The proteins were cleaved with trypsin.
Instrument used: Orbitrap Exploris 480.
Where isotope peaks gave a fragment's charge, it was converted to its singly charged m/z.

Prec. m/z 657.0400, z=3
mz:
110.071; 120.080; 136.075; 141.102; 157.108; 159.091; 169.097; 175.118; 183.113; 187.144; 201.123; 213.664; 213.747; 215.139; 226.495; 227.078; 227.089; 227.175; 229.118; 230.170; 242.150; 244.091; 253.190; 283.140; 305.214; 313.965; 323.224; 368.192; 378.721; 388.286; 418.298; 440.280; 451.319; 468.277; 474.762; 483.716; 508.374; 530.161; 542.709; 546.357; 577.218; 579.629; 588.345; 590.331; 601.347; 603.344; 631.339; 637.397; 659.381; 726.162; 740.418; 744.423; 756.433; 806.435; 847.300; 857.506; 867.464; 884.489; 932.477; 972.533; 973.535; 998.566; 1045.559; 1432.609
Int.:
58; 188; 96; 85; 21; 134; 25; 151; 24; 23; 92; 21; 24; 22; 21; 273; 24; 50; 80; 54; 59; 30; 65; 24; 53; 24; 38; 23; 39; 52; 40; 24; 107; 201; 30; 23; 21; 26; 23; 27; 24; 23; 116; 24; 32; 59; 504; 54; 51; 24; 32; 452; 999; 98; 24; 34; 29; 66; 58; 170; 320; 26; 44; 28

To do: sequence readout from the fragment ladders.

The precursor sits at m/z 657.0400 with charge 3+, so the neutral mass is 1968.098 Da.

y ions in order from the C-terminus, measured from water plus a proton (19.018):
y1 175.118: +156.100 = R
y? 588.345: +413.227 = an unread stretch
y? 659.381: +71.036 = A
y? 756.433: +97.052 = P
y? 884.489: +128.056 = Q
Intact peptide (MH+) less the final y ion: 1084.62 = an unread stretch

b series, read from the N-terminus, beginning at a proton (1.007):
b1 468.277: +467.270 = Y with the terminal +304.21
b2 631.339: +163.062 = Y
b3 744.423: +113.084 = L/I
b4 857.506: +113.083 = L/I
b5 972.533: +115.027 = D

Joining the ladders at b 972.533 and y 884.489: 113.09 = L/I

So far the sequence reads [TMTpro]-YYLLDLQPA[413.227 Da]R, with masses in place of the unread parts. Each L may be isoleucine.

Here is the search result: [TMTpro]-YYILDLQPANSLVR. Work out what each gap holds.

NSLV accounts for the 413.227 gap (calc. 413.227).
Whole peptide: calculated 1968.101 Da, measured 1968.098.

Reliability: 99%
Ions assigned:
| m/z | ion |
|---|---|
| 136.075 | Imm-Y |
| 141.102 | int. PA-CO |
| 157.108 | y1-H2O |
| 169.097 | int. PA |
| 175.118 | y1 |
| 183.113 | int. SL-H2O |
| 201.123 | int. SL |
| 227.175 | int. IL |
| 229.118 | int. LD |
| 242.150 | int. LQ |
| 283.140 | int. PAN |
| 305.214 | tag ion |
| 378.721 | y7 2+ |
| 440.280 | a1 |
| 468.277 | b1 |
| 588.345 | y5 |
| 603.344 | a2 |
| 631.339 | b2 |
| 659.381 | y6 |
| 744.423 | b3 |
| 756.433 | y7 |
| 857.506 | b4 |
| 867.464 | y8-NH3 |
| 884.489 | y8 |
| 972.533 | b5 |